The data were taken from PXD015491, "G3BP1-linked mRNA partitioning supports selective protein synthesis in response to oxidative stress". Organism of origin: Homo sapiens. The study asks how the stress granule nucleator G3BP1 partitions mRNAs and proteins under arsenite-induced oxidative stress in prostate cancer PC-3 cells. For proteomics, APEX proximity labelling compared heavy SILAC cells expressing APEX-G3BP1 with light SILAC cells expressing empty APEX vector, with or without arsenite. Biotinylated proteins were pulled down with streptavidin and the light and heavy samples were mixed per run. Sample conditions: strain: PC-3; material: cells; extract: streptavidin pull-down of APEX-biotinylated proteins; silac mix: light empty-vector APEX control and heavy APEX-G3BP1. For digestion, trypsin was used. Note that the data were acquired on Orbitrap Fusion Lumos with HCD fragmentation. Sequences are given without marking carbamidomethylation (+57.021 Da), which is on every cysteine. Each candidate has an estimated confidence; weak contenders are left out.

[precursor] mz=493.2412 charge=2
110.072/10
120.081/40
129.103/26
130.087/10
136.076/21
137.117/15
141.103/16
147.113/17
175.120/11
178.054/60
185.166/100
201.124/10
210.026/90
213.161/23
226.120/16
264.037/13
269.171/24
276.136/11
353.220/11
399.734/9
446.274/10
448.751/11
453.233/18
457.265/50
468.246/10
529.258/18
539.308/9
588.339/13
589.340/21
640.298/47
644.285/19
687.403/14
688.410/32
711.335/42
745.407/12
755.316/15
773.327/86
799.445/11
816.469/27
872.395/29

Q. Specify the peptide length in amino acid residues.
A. 8 residues long.

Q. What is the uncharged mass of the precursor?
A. 984.468 Da, which is the difference m/z − 1.00728 multiplied by 2.

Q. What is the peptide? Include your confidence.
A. LVEDMENK(+8.01)
Probability: 99%
Alternative assignments: -

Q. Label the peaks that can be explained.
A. 185.166 -> a2, 773.327 -> y6, 872.395 -> y7, 269.171 -> y2, 213.161 -> b2, 644.285 -> y5, 529.258 -> y4, 137.117 -> y1-H2O, 755.316 -> y6-H2O